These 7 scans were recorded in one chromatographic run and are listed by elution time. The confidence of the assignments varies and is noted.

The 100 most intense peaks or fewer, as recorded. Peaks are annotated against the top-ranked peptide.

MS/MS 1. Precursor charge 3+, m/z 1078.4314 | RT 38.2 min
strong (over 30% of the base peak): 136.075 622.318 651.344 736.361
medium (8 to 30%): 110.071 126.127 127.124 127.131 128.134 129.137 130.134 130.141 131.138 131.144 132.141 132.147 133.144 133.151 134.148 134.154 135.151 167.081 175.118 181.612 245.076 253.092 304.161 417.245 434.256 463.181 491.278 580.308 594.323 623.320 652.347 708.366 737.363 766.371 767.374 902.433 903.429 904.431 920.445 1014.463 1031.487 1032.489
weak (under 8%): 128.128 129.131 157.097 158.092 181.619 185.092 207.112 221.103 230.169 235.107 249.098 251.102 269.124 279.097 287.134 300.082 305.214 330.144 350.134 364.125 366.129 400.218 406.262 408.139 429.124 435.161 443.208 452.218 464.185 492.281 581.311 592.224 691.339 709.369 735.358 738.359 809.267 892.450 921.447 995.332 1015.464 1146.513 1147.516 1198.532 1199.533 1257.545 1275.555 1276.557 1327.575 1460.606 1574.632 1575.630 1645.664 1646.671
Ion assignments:
736.361	b(4)
651.344	y(5)
136.075	immonium Y
622.318	b(3)
491.278	b(2)
766.371	y(6)
737.363	b(4) 13C
175.118	y(1)
463.181	internal PSYD
434.256	b(1)
652.347	y(5) 13C
903.429	y(7)
1031.487	y(8)
133.144	reporter
594.323	a(3)
708.366	a(4)
132.141	reporter
110.071	immonium H
1032.489	y(8) 13C
128.134	reporter
133.151	reporter
580.308	y(4)
417.245	y(3)
131.138	reporter
767.374	y(6) 13C
134.154	reporter
920.445	b(6)
130.134	reporter
127.131	reporter
135.151	reporter
904.431	y(7) 13C
131.144	reporter
134.148	reporter
132.147	reporter
304.161	y(2)
1014.463	y(8)-NH3
245.076	internal DE
130.141	reporter
902.433	b(6)-H2O
167.081	internal PS-H2O
127.124	reporter
129.137	reporter
253.092	internal HD
623.320	b(3) 13C
126.127	reporter
185.092	internal PS
128.128	reporter
1198.532	b(8)
1146.513	y(9)
129.131	reporter
157.097	internal PS-CO
452.218	y(7)++
1275.555	y(10)
279.097	internal YD
1327.575	b(9)
1575.630	y(13)-H3PO4 13C
1276.557	y(10) 13C
408.139	internal YDE
1574.632	y(13)-H3PO4
350.134	internal YAD
287.134	y(2)-NH3
400.218	y(3)-NH3
1015.464	y(8)-NH3 13C
921.447	b(6) 13C
305.214	tag ion
235.107	internal YA
1646.671	y(14)-H3PO4 13C
207.112	internal YA-CO
464.185	internal PSYD 13C
592.224	internal PSYDE
1199.533	b(8) 13C
406.262	a(1)
1147.516	y(9) 13C
492.281	b(2) 13C
709.369	a(4) 13C
1645.664	y(14)-H3PO4
581.311	y(4) 13C
251.102	internal SY
158.092	y(1)-NH3
366.129	internal SYD
1257.545	y(10)-H2O
892.450	a(6)
Candidate peptides:
- [TMTpro]-EGMNPSYDEYADS[Phospho]DEDQHDAYLER (highly likely, 95%)
Formula: C126[13C]7H191N32[15N]2O56PS
Backbone bonds with an ion: 17 of 23

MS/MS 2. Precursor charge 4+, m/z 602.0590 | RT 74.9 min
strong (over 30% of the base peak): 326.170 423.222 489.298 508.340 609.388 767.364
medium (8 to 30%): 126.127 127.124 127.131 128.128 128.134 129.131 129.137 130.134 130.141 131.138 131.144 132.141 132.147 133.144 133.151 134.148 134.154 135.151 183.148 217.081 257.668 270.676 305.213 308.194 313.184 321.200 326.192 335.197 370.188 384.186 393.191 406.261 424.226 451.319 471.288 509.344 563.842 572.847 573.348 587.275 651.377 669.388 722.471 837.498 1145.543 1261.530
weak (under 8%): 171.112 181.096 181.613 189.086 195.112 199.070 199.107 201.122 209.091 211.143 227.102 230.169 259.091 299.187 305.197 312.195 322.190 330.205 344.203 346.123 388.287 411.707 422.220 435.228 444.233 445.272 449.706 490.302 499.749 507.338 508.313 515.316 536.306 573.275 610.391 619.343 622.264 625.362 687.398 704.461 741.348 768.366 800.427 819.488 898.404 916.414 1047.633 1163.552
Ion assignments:
508.340	y(2)
423.222	internal PPLD
489.298	b(2)-H3PO4
609.388	y(3)
326.170	internal PLD
767.364	b(4)-H2O
572.847	y(8)++
451.319	y(1)
134.148	reporter
308.194	internal PPL
563.842	y(8)-H2O++
132.141	reporter
128.134	reporter
134.154	reporter
133.144	reporter
133.151	reporter
132.147	reporter
127.131	reporter
135.151	reporter
129.131	reporter
131.144	reporter
406.261	b(1)
128.128	reporter
130.134	reporter
127.124	reporter
217.081	internal SE
183.148	internal PL-CO
129.137	reporter
130.141	reporter
305.213	tag ion
126.127	reporter
587.275	b(2)
424.226	internal PPLD 13C
573.348	y(8)++ 13C
722.471	y(4)
131.138	reporter
837.498	y(5)
509.344	y(2) 13C
1261.530	b(8)
181.096	internal PT-H2O
346.123	internal SEE
536.306	internal PPLDL
189.086	internal SE-CO
227.102	internal EP
490.302	b(2)-H3PO4 13C
305.197	y(3)++
687.398	b(4)-H3PO4
898.404	b(5)-H2O
515.316	y(7)-H2O++
1047.633	y(7)
211.143	internal PL
819.488	y(5)-H2O
171.112	internal PT-CO
916.414	b(5)
704.461	y(4)-H2O
768.366	b(4)-H2O 13C
199.107	internal PT
195.112	internal PP
259.091	internal EE
610.391	y(3) 13C
199.070	internal SE-H2O
209.091	internal EP-H2O
1163.552	b(8)-H3PO4
Candidate peptides:
- [TMTpro]-TT[Phospho]PTMSEEPPLDLTGK[TMTpro] (almost certain, 98%)
Formula: C89[13C]14H172N19[15N]4O37PS
Backbone bonds with an ion: 10 of 15

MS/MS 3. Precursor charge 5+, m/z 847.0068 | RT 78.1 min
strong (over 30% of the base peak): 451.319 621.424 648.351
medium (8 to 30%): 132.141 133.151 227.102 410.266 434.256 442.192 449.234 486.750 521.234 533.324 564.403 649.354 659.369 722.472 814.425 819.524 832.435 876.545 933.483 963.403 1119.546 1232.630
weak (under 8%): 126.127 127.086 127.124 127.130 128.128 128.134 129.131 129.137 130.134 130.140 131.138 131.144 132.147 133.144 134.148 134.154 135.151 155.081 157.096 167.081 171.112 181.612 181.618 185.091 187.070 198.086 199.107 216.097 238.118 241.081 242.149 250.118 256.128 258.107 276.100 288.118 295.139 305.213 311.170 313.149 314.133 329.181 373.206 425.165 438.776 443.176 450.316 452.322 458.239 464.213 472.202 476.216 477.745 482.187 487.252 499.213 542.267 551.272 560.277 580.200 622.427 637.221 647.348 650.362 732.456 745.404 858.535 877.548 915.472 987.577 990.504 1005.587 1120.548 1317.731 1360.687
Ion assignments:
648.351	b(3)
451.319	y(1)
621.424	y(3)
1119.546	b(8)
876.545	y(6)
819.524	y(5)
564.403	y(2)
832.435	b(5)
722.472	y(4)
533.324	b(2)
434.256	b(1)
649.354	b(3) 13C
410.266	y(5)++
1232.630	b(9)
814.425	b(5)-H2O
933.483	b(6)
442.192	internal PSQE
659.369	y(10)++
133.151	reporter
227.102	internal PE
132.141	reporter
131.144	reporter
131.138	reporter
295.139	internal PSQ-H2O
133.144	reporter
313.149	internal PSQ
134.148	reporter
242.149	internal LQ
132.147	reporter
199.107	internal PT
128.134	reporter
990.504	b(7)
1120.548	b(8) 13C
127.130	reporter
167.081	internal PS-H2O
134.154	reporter
130.134	reporter
126.127	reporter
129.137	reporter
130.140	reporter
187.070	internal GE
185.091	internal PS
1005.587	y(7)
135.151	reporter
171.112	internal GL
129.131	reporter
452.322	y(1) 13C
1317.731	y(10)
288.118	internal TGE
276.100	internal QM[Oxidation]
238.118	internal GPT-H2O
127.124	reporter
472.202	internal PSTGE
128.128	reporter
915.472	b(6)-H2O
216.097	internal SQ
745.404	b(4)
438.776	y(6)++
314.133	internal PES
127.086	internal GP-CO
622.427	y(3) 13C
987.577	y(7)-H2O
157.096	internal PS-CO
258.107	internal QE
198.086	internal SQ-H2O
499.213	internal PSQEG
155.081	internal GP
305.213	tag ion
1360.687	b(10)
858.535	y(6)-H2O
877.548	y(6) 13C
256.128	internal GPT
650.362	b(3) 13C2
443.176	internal PESE
Candidate peptides:
- [TMTpro]-EVDPSTGELQS[Phospho]LQM[Oxidation]PESEGPSSLDPSQEGPTGLK[TMTpro] (less likely, 30%)
- [TMTpro]-EVDPSTGELQSLQM[Oxidation]PES[Phospho]EGPSSLDPSQEGPTGLK[TMTpro] (less likely, 25%)
- [TMTpro]-EVDPSTGELQSLQM[Oxidation]PESEGPS[Phospho]SLDPSQEGPTGLK[TMTpro] (less likely, 20%)
- [TMTpro]-EVDPSTGELQSLQM[Oxidation]PESEGPSS[Phospho]LDPSQEGPTGLK[TMTpro] (less likely, 20%)
The doubt is over which residue is modified.

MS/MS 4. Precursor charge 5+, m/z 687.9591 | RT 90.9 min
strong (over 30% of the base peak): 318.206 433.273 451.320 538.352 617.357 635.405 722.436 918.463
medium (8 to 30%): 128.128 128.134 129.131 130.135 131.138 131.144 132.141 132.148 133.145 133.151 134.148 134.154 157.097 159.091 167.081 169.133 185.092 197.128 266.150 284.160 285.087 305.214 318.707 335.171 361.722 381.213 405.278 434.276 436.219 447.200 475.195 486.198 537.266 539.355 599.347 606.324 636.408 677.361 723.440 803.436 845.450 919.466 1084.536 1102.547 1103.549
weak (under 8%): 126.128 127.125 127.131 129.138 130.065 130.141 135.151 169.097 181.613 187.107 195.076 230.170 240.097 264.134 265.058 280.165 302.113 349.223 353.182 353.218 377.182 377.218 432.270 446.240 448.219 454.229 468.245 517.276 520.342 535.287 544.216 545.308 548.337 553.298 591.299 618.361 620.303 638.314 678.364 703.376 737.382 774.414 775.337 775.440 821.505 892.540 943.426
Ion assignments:
433.273	b(1)
635.405	y(3)
918.463	b(5)
318.206	y(3)++
538.352	y(2)
722.436	y(4)
451.320	y(1)
617.357	b(3)
1102.547	b(7)
919.466	b(5) 13C
284.160	internal SPV
159.091	immonium W
185.092	internal PS
486.198	internal PSWD
157.097	internal PS-CO
636.408	y(3) 13C
169.133	internal PV-CO
803.436	b(4)
361.722	y(4)++
405.278	a(1)
1103.549	b(7) 13C
167.081	internal PS-H2O
381.213	internal PSPV
434.276	b(1) 13C
197.128	internal PV
475.195	internal PS[Phospho]PL
128.134	reporter
723.440	y(4) 13C
266.150	internal PAP
599.347	b(3)-H2O
305.214	tag ion
318.707	y(3)++ 13C
132.148	reporter
539.355	y(2) 13C
132.141	reporter
131.144	reporter
131.138	reporter
134.148	reporter
133.145	reporter
1084.536	b(7)-H2O
134.154	reporter
129.131	reporter
133.151	reporter
130.135	reporter
128.128	reporter
127.131	reporter
821.505	y(5)
127.125	reporter
126.128	reporter
135.151	reporter
129.138	reporter
130.141	reporter
468.245	internal PSPVS
892.540	y(6)
618.361	b(3) 13C
775.440	a(4)
169.097	internal PA
265.058	internal PS[Phospho]
302.113	internal WD
520.342	y(2)-H2O
187.107	internal VS
Candidate peptides:
- [TMTpro]-QPSWDPSPVSSTVPAPS[Phospho]PLSAAAVSPSK[TMTpro] (less likely, 35%)
- [TMTpro]-QPSWDPS[Phospho]PVSSTVPAPSPLSAAAVSPSK[TMTpro] (less likely, 15%)
- [TMTpro]-QPSWDPSPVSS[Phospho]TVPAPSPLSAAAVSPSK[TMTpro] (less likely, 15%)
- [TMTpro]-QPSWDPSPVS[Phospho]STVPAPSPLSAAAVSPSK[TMTpro] (less likely, 10%)
- other (less likely, 25%)
The doubt is over which residue is modified.

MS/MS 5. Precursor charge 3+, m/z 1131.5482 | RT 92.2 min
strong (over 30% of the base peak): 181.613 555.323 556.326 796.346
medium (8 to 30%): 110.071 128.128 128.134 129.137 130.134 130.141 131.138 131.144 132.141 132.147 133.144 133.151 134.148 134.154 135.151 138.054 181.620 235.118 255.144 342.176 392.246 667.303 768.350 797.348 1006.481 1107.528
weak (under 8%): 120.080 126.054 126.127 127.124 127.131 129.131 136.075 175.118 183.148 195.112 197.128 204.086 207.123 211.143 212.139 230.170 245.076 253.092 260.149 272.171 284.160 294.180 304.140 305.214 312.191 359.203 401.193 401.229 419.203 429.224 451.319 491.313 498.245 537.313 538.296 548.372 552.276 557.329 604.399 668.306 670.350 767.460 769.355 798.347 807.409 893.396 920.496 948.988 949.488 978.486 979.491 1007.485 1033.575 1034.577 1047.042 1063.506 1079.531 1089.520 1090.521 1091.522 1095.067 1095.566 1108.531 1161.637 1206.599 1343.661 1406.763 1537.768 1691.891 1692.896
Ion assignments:
555.323	y(5)
796.346	b(4)
556.326	y(5) 13C
667.303	b(3)
797.348	b(4) 13C
133.144	reporter
132.141	reporter
134.154	reporter
135.151	reporter
130.134	reporter
133.151	reporter
134.148	reporter
235.118	internal PH
131.144	reporter
131.138	reporter
128.134	reporter
129.137	reporter
130.141	reporter
255.144	y(2)-NH3
768.350	a(4)
128.128	reporter
132.147	reporter
342.176	y(3)-NH3
1006.481	b(6)
392.246	b(1)
110.071	immonium H
1107.528	b(7)
127.124	reporter
1007.485	b(6) 13C
127.131	reporter
557.329	y(5) 13C2
1089.520	b(7)-H2O
294.180	internal PLT-H2O
126.127	reporter
129.131	reporter
1090.521	b(7)-H2O 13C
668.306	b(3) 13C
272.171	y(2)
305.214	tag ion
183.148	internal PL-CO
978.486	a(6)
798.347	b(4) 13C2
1079.531	a(7)
949.488	y(17)-H3PO4++ 13C
195.112	internal PP
807.409	y(7)
175.118	y(1)
253.092	internal HD
893.396	b(5)
1108.531	b(7) 13C
245.076	internal DE
1161.637	y(10)
538.296	y(5)-NH3
670.350	y(6)
552.276	b(2)
1091.522	b(7)-H2O 13C2
769.355	a(4) 13C
1033.575	y(9)
979.491	a(6) 13C
1034.577	y(9) 13C
429.224	internal PPPH
312.191	internal PLT
284.160	internal PVS
359.203	y(3)
207.123	internal PH-CO
537.313	y(5)-H2O
211.143	internal PL
197.128	internal PV
948.988	y(17)-H3PO4++
920.496	y(8)
Candidate peptides:
- [TMTpro]-SC[Carbamidomethyl]DEPLTPPPHS[Phospho]PTSMLQLIHDPVSPR (highly likely, 95%)
Formula: C138[13C]7H232N37[15N]2O48PS2
Backbone bonds with an ion: 16 of 26

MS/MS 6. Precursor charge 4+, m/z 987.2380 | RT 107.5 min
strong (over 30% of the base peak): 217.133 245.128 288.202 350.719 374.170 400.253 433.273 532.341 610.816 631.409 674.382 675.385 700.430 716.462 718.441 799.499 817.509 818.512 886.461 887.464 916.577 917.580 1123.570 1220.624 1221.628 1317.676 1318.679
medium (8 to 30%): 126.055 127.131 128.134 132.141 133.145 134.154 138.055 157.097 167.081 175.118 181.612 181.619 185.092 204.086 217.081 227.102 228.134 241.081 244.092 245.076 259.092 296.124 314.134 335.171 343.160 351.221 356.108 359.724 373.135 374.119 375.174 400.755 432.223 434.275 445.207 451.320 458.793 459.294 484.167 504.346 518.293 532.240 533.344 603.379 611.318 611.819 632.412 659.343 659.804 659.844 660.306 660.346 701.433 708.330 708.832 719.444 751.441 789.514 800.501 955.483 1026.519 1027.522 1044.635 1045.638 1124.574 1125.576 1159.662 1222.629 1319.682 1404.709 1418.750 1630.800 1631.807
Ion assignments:
817.509	b(5)
718.441	b(4)
674.382	y(6)
631.409	b(3)
916.577	b(6)
532.341	b(2)
433.273	b(1)
700.430	b(4)-H2O
886.461	y(8)
374.170	internal PFE
217.133	internal PF-CO
917.580	b(6) 13C
818.512	b(5) 13C
245.128	internal PF
799.499	b(5)-H2O
288.202	y(2)
1317.676	y(13)-H3PO4
1318.679	y(13)-H3PO4 13C
887.464	y(8) 13C
675.385	y(6) 13C
1123.570	y(11)-H3PO4
610.816	y(12)-H3PO4++
1221.628	y(12)-H3PO4 13C
1220.624	y(12)-H3PO4
1124.574	y(11)-H3PO4 13C
611.318	y(12)-H3PO4++ 13C
659.343	y(13)-H3PO4++
719.444	b(4) 13C
659.844	y(13)-H3PO4++ 13C
632.412	b(3) 13C
800.501	b(5)-H2O 13C
343.160	internal VQD
445.207	internal PFEA
1044.635	b(7)
701.433	b(4)-H2O 13C
314.134	internal SPE
533.344	b(2) 13C
1631.807	y(16)-H3PO4 13C
175.118	y(1)
244.092	internal QD
296.124	internal SPE-H2O
245.076	internal DE
659.804	y(12)++
373.135	internal QDE
532.240	internal PFEAS
228.134	internal VQ
518.293	y(4)
660.306	y(12)++ 13C
1319.682	y(13)-H3PO4 13C2
1159.662	b(8)
259.092	internal EE
227.102	internal PE
374.119	internal DEE
708.832	y(13)++ 13C
1045.638	b(7) 13C
356.108	internal DEE-H2O
1125.576	y(11)-H3PO4 13C2
611.819	y(12)-H3PO4++ 13C2
789.514	a(5)
708.330	y(13)++
185.092	internal SP
660.346	y(13)-H3PO4++ 13C2
217.081	internal ES
167.081	internal SP-H2O
375.174	internal PFE 13C
134.154	reporter
157.097	internal VG
127.131	reporter
1630.800	y(16)-H3PO4
504.346	a(2)
241.081	internal EE-H2O
1026.519	y(10)-H3PO4
1222.629	y(12)-H3PO4 13C2
1404.709	y(14)-H3PO4
133.145	reporter
955.483	y(9)-H3PO4
434.275	b(1) 13C
1027.522	y(10)-H3PO4 13C
132.141	reporter
128.134	reporter
Candidate peptides:
- [TMTpro]-QVVSVVQDEEVGLPFEASPESPPPAS[Phospho]PDGVTEIR (almost certain, 99%)
Formula: C164[13C]7H271N40[15N]2O62P
Backbone bonds with an ion: 15 of 33

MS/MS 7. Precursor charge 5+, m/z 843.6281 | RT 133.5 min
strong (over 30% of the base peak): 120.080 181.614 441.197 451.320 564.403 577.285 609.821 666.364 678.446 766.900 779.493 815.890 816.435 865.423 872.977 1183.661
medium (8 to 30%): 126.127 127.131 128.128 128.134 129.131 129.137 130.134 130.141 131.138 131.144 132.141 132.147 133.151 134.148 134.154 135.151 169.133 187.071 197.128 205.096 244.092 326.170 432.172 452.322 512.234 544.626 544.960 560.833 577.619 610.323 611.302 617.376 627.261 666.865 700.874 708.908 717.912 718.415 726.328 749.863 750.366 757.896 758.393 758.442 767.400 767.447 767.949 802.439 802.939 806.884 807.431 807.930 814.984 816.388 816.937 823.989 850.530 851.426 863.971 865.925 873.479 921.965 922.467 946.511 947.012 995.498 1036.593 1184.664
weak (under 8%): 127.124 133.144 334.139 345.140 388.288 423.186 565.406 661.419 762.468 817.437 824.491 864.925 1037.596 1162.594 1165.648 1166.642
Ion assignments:
451.320	y(1)
816.435	b(10)-H3PO4++
865.423	b(10)++
666.364	b(7)-H3PO4++
815.890	b(9)++
766.900	b(9)-H3PO4++
564.403	y(2)
120.080	immonium F
678.446	y(3)
609.821	b(6)-H3PO4++
779.493	y(4)
441.197	internal DPVE
872.977	b(11)-H3PO4++
1183.661	y(8)
816.937	b(10)-H3PO4++ 13C
865.925	b(10)++ 13C
921.965	b(11)++
1036.593	y(7)
512.234	internal PVEDA
326.170	internal PVE
873.479	b(11)-H3PO4++ 13C
666.865	b(7)-H3PO4++ 13C
922.467	b(11)++ 13C
850.530	y(5)
806.884	b(9)-H2O++
767.400	b(9)-H3PO4++ 13C
169.133	internal PV-CO
131.144	reporter
816.388	b(9)++ 13C
132.141	reporter
452.322	y(1) 13C
132.147	reporter
131.138	reporter
749.863	b(8)-H2O++
197.128	internal PV
128.128	reporter
134.148	reporter
610.323	b(6)-H3PO4++ 13C
128.134	reporter
995.498	b(12)++
130.134	reporter
947.012	b(12)-H3PO4++ 13C
129.137	reporter
1184.664	y(8) 13C
244.092	internal QD
133.151	reporter
187.071	internal DA
129.131	reporter
134.154	reporter
611.302	internal PVEDAV
130.141	reporter
126.127	reporter
946.511	b(12)-H3PO4++
127.131	reporter
205.096	internal FG
750.366	b(8)-H2O++ 13C
135.151	reporter
432.172	internal STQD
127.124	reporter
334.139	internal FGE
762.468	y(4)-NH3
133.144	reporter
817.437	b(10)-H3PO4++ 13C2
565.406	y(2) 13C
345.140	internal TQD
661.419	y(3)-NH3
1166.642	y(8)-NH3
1037.596	y(7) 13C
1165.648	y(8)-H2O
Candidate peptides:
- [TMTpro]-K[TMTpro]SS[Phospho]TGS[Phospho]ISNVLFSTQDPVEDAVFGEATNLK[TMTpro] (about even, 45%)
- [TMTpro]-K[TMTpro]S[Phospho]STGS[Phospho]ISNVLFSTQDPVEDAVFGEATNLK[TMTpro] (less likely, 35%)
- [TMTpro]-K[TMTpro]SST[Phospho]GS[Phospho]ISNVLFSTQDPVEDAVFGEATNLK[TMTpro] (less likely, 15%)
The doubt is over which residue is modified.

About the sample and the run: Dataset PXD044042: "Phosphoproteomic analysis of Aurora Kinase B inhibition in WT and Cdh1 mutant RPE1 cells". The specimen is from Homo sapiens. Urea lysis, reduction/alkylation, LysC/trypsin digestion, TMT16 labelling, pooling, Fe-NTA phosphopeptide enrichment, StageTip desalting; hrMS2 on Orbitrap Eclipse (flow-through fractionated by basic reverse phase for RTS-SPS-MS3). Experimental condition: strain: RPE1; material: cells; tmt mix: wild type and Cdh1 mutant, barasertib and untreated. Protein digestion was performed with trypsin. The measurements used Orbitrap Eclipse as the mass spectrometer and HCD for fragmentation.